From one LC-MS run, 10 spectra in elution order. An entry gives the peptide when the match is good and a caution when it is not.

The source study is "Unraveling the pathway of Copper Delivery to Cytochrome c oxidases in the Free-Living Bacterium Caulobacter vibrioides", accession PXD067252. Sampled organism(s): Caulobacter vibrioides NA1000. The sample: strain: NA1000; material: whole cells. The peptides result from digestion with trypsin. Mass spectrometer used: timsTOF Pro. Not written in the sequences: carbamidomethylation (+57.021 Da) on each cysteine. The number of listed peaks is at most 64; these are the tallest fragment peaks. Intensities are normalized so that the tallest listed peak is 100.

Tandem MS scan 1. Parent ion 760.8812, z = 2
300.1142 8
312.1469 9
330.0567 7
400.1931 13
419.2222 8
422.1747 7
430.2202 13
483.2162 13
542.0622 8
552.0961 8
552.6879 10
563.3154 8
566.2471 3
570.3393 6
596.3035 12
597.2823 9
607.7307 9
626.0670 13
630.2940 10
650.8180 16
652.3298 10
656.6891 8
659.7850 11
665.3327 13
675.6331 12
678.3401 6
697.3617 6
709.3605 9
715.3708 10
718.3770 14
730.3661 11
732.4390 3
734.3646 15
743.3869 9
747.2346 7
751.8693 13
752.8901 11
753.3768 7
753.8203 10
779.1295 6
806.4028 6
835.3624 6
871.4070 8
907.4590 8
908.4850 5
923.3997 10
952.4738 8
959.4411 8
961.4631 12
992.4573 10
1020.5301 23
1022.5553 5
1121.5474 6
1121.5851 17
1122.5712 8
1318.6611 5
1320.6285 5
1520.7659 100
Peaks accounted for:
y(5): 563.3154
y(6): 678.3401
y(7): 806.4028
y(8): 907.4590
y(9): 1020.5301
y(10): 1121.5851
b(7): 715.3708
y(12)-H2O: 1318.6611
b(5)-H2O: 483.2162
b(6)-H2O: 596.3035
b(6)-NH3: 597.2823
b(7)-H2O: 697.3617
precursor-H2O++: 751.8693
precursor: 1520.7659
Call: SPNTTITQN[+0.9840]SLTSR (confidence 0.85); else anything else (confidence 0.15)

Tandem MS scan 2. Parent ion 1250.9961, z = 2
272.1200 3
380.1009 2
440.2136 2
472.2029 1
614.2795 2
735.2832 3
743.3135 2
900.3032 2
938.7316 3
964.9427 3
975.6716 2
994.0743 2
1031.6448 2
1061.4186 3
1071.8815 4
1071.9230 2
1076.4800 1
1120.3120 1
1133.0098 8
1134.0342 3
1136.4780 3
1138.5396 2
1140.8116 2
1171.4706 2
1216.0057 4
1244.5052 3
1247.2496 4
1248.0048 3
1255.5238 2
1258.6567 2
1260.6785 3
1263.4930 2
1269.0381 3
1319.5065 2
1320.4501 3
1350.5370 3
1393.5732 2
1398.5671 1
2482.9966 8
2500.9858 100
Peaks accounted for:
b(3): 272.1200
b(5): 472.2029
b(7): 614.2795
b(8): 743.3135
b(14): 1319.5065
Call: AAEAEAAQ[+0.9840]DM[+15.9949]AEGGAGSFEGDHYEA (confidence 0.30); else AAEAEAAQDM[+15.9949]AEGGAGSFEGDHYEA isolated at M+1 (confidence 0.30); else anything else (confidence 0.40)

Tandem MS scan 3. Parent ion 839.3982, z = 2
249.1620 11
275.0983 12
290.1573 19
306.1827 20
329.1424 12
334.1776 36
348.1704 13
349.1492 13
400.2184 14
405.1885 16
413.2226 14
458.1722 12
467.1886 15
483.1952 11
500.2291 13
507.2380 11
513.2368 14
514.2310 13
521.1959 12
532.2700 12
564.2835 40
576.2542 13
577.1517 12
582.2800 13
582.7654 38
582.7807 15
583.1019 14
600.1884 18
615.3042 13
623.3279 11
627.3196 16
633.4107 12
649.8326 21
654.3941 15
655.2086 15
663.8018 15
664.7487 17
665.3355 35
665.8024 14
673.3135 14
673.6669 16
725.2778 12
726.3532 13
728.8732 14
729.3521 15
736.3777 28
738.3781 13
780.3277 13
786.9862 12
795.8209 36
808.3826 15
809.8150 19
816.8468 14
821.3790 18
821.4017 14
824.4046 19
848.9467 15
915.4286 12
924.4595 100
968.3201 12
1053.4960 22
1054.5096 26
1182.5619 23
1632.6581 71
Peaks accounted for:
y(5): 564.2835
y(6): 665.3355
y(7): 736.3777
y(9): 924.4595
y(10): 1053.4960
y(13)++: 729.3521
b(3): 334.1776
y(11)-H2O++: 582.2800
y(11)-NH3++: 582.7654
y(12)-H2O++: 663.8018
a(3): 306.1827
y(11)-H2O++ iso1: 582.7807
Call: GYIYQQ[+0.9840]TSATGAFNR (confidence 0.98)

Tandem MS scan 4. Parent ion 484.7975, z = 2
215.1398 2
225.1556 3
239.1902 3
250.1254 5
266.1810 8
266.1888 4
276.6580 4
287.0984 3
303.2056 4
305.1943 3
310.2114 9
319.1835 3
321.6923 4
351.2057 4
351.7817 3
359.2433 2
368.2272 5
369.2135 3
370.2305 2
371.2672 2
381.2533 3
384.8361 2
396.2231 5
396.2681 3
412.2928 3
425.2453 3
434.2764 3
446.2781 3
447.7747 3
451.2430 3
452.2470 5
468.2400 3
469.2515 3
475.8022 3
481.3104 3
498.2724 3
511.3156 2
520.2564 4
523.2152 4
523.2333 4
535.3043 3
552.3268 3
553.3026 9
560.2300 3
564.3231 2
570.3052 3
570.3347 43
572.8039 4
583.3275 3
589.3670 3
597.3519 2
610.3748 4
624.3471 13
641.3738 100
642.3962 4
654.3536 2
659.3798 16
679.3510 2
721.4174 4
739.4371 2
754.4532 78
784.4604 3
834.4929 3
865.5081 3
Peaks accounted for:
y(3): 359.2433
y(5): 570.3347
y(6): 641.3738
y(7): 754.4532
y(8)++: 434.2764
b(2): 215.1398
y(4)-NH3: 425.2453
y(5)-H2O: 552.3268
y(5)-NH3: 553.3026
y(6)-NH3: 624.3471
y(7)-NH3++: 369.2135
b(3)-H2O: 310.2114
b(4)-H2O: 381.2533
precursor-H2O++: 475.8022
LAQT[-18.0106] internal: 396.2231
Call: TLLAQT[-18.0106]LAR (confidence 0.90)

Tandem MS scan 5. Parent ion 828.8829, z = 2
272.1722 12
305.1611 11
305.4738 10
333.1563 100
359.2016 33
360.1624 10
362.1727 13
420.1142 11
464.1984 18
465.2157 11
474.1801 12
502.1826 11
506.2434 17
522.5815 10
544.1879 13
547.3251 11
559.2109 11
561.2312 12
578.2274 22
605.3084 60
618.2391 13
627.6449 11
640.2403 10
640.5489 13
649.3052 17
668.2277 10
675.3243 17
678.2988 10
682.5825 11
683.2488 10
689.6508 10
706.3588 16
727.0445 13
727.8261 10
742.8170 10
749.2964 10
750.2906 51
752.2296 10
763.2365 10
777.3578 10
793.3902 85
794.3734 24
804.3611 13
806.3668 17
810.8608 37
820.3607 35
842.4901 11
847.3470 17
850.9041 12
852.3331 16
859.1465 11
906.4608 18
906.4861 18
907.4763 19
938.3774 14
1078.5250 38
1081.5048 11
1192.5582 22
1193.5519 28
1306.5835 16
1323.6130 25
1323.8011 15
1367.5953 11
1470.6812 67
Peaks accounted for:
y(2): 272.1722
y(3): 359.2016
y(4): 506.2434
y(5): 605.3084
y(6): 706.3588
y(7): 793.3902
y(8): 906.4608
y(10): 1078.5250
y(11): 1192.5582
y(12): 1323.6130
y(13): 1470.6812
b(3): 333.1563
b(4): 464.1984
b(7): 750.2906
y(12)-NH3: 1306.5835
b(6)-NH3: 618.2391
a(3): 305.1611
y(11) iso1: 1193.5519
Call: NAFMNGDISTVM[+15.9949]SPR isolated at M+1 (confidence 0.99)

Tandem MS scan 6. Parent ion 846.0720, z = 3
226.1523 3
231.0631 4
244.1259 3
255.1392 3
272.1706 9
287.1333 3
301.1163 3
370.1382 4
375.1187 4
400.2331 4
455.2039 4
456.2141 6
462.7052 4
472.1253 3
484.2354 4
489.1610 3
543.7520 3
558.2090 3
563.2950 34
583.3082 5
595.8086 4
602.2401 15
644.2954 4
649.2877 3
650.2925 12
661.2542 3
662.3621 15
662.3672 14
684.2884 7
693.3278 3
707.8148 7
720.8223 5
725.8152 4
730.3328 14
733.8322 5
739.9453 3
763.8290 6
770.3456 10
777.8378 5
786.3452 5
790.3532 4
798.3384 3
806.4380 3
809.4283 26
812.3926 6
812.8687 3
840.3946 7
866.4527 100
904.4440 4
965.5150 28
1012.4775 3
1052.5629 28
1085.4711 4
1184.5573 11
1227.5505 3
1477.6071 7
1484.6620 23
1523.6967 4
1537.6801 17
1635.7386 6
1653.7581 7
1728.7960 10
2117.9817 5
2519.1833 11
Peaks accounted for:
y(2): 272.1706
y(3): 400.2331
y(4): 563.2950
y(5): 662.3621
y(6): 809.4283
y(7): 866.4527
y(8): 965.5150
y(9): 1052.5629
b(4): 375.1187
b(5): 489.1610
b(6): 602.2401
b(7): 730.3328
b(10): 1085.4711
b(11): 1184.5573
b(12)++: 650.2925
b(14): 1484.6620
b(15)++: 786.3452
b(5)-NH3: 472.1253
b(14)-H2O++: 733.8322
b(15)-NH3++: 777.8378
precursor-NH3+++: 840.3946
N[+0.9840]D internal: 231.0631
DNA internal: 301.1163
PEEVDN internal: 684.2884
Call: SGN[+0.9840]DNLKPEEVDNASVGFVYQPR (confidence 0.85); else SGNDN[+0.9840]LKPEEVDNASVGFVYQPR (confidence 0.10)

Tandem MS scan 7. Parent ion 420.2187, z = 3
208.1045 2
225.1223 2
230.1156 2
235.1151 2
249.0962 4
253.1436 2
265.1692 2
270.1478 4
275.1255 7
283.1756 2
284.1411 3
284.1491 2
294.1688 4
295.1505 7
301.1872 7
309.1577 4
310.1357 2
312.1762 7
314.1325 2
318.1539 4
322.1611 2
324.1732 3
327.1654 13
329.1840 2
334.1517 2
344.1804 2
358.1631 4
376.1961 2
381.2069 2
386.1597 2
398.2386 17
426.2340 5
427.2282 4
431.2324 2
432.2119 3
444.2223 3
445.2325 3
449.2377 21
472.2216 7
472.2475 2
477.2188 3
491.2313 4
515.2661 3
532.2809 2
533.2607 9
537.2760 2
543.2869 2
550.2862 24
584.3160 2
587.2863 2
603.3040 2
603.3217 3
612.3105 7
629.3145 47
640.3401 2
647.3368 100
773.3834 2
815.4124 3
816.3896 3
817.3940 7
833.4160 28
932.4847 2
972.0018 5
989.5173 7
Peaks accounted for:
y(2): 312.1762
y(3): 449.2377
y(3)++: 225.1223
y(4): 550.2862
y(5): 647.3368
y(5)++: 324.1732
y(6): 833.4160
y(7): 932.4847
y(8): 989.5173
b(3): 270.1478
b(4): 327.1654
b(5): 426.2340
b(6): 612.3105
y(2)-H2O: 294.1688
y(2)-NH3: 295.1505
y(3)-NH3: 432.2119
y(4)-H2O: 532.2809
y(4)-NH3: 533.2607
y(6)-H2O: 815.4124
y(6)-NH3: 816.3896
y(9)-NH3++: 537.2760
b(4)-H2O: 309.1577
a(5): 398.2386
a(6): 584.3160
ATG internal: 230.1156
HH internal: 275.1255
WP internal: 284.1411
ATGV internal: 329.1840
TGVW internal: 444.2223
Call: PATGVWPTHHR (confidence 0.99)

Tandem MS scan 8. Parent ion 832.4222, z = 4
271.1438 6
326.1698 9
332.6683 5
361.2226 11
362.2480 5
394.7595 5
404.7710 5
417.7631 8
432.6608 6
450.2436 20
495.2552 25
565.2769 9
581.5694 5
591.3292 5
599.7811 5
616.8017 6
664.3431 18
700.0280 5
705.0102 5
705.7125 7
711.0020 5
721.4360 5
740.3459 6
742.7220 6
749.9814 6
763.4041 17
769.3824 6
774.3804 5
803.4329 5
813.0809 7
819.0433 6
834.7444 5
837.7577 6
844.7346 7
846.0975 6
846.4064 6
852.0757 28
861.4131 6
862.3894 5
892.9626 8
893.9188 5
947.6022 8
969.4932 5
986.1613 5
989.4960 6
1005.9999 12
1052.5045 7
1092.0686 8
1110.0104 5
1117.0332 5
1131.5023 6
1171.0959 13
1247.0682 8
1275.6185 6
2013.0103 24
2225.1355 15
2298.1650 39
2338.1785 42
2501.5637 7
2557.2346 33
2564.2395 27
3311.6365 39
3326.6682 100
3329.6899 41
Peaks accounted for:
y(4): 450.2436
y(5): 565.2769
y(6): 664.3431
y(6)++: 332.6683
y(7): 763.4041
y(9): 989.4960
y(9)++: 495.2552
y(22)++: 1247.0682
b(6): 721.4360
b(6)++: 361.2226
b(7)++: 417.7631
b(8): 947.6022
b(20): 2338.1785
b(22): 2564.2395
b(5)-NH3: 591.3292
precursor: 3326.6682
PEV internal: 326.1698
Call: KQLTHLLIYNN[+0.9840]GEHPHQAQNPEVVDFAGR (confidence 0.35); else KQLTHLLIYNNGEHPHQAQN[+0.9840]PEVVDFAGR (confidence 0.30); else KQLTHLLIYNNGEHPHQAQ[+0.9840]NPEVVDFAGR (confidence 0.10); else KQLTHLLIYN[+0.9840]NGEHPHQAQNPEVVDFAGR (confidence 0.05); else anything else (confidence 0.20)

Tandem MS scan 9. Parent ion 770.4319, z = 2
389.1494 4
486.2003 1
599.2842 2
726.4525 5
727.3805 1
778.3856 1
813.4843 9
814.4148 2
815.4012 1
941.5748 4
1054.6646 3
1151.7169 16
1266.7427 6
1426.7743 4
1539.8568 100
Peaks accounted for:
y(6): 726.4525
y(7): 813.4843
y(8): 941.5748
y(9): 1054.6646
y(10): 1151.7169
y(11): 1266.7427
y(12): 1426.7743
b(3): 389.1494
b(4): 486.2003
b(5): 599.2842
b(6): 727.3805
b(7): 814.4148
precursor: 1539.8568
Call: LCDPLKSPVILER (confidence 0.99)

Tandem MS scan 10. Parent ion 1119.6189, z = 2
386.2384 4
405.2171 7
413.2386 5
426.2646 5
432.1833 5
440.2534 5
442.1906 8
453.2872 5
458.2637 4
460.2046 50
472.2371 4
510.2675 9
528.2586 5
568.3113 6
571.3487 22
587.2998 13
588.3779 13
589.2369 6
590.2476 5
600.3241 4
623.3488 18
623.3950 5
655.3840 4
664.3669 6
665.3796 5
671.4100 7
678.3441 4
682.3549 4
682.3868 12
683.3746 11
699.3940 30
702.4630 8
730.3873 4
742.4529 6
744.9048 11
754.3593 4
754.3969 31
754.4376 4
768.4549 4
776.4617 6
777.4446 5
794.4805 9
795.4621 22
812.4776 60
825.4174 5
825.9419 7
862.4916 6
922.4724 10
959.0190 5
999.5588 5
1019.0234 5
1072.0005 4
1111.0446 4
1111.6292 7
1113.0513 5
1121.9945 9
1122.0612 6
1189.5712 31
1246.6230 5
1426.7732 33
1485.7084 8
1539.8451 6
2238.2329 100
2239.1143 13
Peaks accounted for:
y(6): 588.3779
y(13): 1426.7732
y(14): 1539.8451
y(16)++: 862.4916
b(7): 699.3940
b(8): 812.4776
y(6)-NH3: 571.3487
b(6)-H2O: 568.3113
b(7)-NH3: 682.3868
b(8)-H2O: 794.4805
b(8)-NH3: 795.4621
a(7): 671.4100
Call: LQTATALLPQEVQ[+0.9840]QQGLTVAK (confidence 0.20); else LQTATALLPQ[+0.9840]EVQQQGLTVAK (confidence 0.15); else LQTATALLPQEVQQQ[+0.9840]GLTVAK (confidence 0.10); else LQTATALLPQEVQQ[+0.9840]QGLTVAK (confidence 0.10); else anything else (confidence 0.45)